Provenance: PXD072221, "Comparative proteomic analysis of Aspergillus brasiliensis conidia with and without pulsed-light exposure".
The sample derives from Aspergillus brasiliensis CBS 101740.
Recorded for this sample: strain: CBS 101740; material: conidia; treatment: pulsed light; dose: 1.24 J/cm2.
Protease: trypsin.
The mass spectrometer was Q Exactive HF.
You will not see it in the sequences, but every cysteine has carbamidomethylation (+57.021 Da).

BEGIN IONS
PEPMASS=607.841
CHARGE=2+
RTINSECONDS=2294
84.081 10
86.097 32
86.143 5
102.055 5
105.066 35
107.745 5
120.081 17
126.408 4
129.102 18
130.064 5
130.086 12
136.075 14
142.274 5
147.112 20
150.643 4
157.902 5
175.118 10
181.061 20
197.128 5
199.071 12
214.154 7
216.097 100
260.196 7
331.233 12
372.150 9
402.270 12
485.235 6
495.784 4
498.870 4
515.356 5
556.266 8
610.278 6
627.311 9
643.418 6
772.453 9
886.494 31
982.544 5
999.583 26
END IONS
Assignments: 147.112 y1 | 260.196 y2 | 331.233 y3 | 402.270 y4 | 515.356 y5 | 643.418 y6 | 772.453 y7 | 886.494 y8 | 999.583 y9 | 216.097 b2 | 129.102 y1-H2O | 130.086 y1-NH3 | 199.071 b2-NH3 | 372.150 int. NEQ | 485.235 int. QINE | 84.081 immonium K-NH3 | 86.097 immonium L/I | 102.055 immonium E
Possible identities:
#1 SQINEQLAAIK	secure, 99%
Mods: none | Matched intensity: 66% | Cleavages seen: 9 of 10 | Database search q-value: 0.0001 | Source protein: Eukaryotic translation initiation factor 3 subunit L (ASPBRDRAFT_65600, A0A1L9UJP0) | Location: 164-174 | Order taken from the database: S1-Q2